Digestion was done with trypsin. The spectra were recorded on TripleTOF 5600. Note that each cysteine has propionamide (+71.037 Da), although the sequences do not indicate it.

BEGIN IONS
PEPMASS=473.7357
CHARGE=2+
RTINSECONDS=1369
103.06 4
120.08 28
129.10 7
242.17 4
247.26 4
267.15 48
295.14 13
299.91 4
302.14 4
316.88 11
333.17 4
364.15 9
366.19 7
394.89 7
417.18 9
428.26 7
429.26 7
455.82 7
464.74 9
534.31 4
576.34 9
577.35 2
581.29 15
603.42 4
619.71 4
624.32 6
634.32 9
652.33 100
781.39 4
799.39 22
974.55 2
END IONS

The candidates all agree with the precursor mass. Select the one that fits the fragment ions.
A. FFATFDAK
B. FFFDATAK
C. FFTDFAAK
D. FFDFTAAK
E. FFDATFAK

Option A. Compare the matched b and y ions: 5 for A, 2 for B, 2 for C, 2 for D and 2 for E.

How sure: confident
Explained peaks:
mz,ion
652.33,y6
267.15,a2
120.08,imm. F
799.39,y7
581.29,y5
364.15,TFD internal
464.74,precursor-H2O^2
634.32,y6-H2O
129.10,y1-H2O
366.19,b3
333.17,y3
781.39,y7-H2O